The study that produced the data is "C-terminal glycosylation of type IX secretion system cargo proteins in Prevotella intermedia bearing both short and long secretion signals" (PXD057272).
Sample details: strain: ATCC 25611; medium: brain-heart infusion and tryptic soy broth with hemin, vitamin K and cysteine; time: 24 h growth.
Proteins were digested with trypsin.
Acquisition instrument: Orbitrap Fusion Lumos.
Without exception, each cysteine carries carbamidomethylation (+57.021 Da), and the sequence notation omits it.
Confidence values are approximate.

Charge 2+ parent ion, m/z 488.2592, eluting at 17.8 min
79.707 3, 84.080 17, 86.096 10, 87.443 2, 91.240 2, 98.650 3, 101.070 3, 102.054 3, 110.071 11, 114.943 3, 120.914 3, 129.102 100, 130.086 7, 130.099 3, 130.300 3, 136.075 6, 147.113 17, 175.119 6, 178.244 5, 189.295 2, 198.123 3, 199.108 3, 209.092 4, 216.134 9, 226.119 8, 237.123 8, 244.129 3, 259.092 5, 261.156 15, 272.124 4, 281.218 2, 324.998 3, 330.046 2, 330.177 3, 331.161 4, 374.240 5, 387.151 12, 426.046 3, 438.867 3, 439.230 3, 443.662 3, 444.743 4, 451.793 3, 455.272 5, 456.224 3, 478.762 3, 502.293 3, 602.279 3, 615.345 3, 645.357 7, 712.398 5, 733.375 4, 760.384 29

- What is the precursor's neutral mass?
  (m/z − 1.00728) × 2 = 974.504 Da.

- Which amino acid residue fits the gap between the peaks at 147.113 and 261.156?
  They sit 114.043 apart, and that matches asparagine (N) (residue mass 114.043).

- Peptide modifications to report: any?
  Yes, the peptide carries methylation on E4.

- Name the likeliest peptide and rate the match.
  SKDE(me)QINK
Conf.: 90%

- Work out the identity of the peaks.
  y1-H2O+: 129.102
y6+: 760.384
imm. K-NH3: 84.080
y1+: 147.113
y2+: 261.156
int DE(me)Q: 387.151
imm. L/I: 86.096
b2+: 216.134
y5+: 645.357
y1-NH3+: 130.086
y3+: 374.240
y7++: 444.743
b3+: 331.161
y4+: 502.293
y2-NH3+: 244.129
b2-NH3+: 199.108
b2-H2O+: 198.123
b5+: 602.279
imm. Q: 101.070